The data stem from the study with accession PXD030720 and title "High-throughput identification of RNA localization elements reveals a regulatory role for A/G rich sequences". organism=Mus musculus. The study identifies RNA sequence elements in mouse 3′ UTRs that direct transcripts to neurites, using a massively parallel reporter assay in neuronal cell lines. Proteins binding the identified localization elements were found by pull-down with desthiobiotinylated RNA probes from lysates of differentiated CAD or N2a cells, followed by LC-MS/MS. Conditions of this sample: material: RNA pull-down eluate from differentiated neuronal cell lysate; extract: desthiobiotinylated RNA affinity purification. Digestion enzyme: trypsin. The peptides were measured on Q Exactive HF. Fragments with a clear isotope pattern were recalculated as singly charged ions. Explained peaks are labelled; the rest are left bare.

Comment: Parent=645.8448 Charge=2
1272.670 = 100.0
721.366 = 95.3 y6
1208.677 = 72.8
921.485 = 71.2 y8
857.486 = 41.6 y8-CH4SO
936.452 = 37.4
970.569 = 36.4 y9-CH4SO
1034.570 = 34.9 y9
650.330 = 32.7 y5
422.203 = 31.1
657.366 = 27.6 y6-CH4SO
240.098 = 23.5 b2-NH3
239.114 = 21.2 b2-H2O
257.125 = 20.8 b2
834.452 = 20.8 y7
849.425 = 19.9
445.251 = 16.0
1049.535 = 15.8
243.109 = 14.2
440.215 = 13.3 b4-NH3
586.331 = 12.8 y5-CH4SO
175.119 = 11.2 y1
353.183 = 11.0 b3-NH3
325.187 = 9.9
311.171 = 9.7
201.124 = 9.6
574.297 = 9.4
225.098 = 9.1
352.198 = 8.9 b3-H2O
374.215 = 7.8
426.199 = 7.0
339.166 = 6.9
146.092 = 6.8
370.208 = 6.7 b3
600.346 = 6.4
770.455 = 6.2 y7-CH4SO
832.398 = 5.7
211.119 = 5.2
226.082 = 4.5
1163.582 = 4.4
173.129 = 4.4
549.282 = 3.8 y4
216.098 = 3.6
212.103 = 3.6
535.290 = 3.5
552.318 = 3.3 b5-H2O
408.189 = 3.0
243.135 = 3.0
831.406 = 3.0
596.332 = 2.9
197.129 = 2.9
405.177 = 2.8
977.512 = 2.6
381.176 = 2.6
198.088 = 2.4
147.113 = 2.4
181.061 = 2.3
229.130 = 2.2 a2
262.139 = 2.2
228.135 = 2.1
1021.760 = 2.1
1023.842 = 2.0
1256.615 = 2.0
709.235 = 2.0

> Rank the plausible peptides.
QQISLATQM(+15.99)VR
How sure: very high, 99%

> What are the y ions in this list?
y1, y4, y5, y6, y7, y8 and y9.

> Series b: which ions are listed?
b2 and b3.

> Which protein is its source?
T-complex protein 1 subunit epsilon (Cct5, P80316), residues 515 to 525.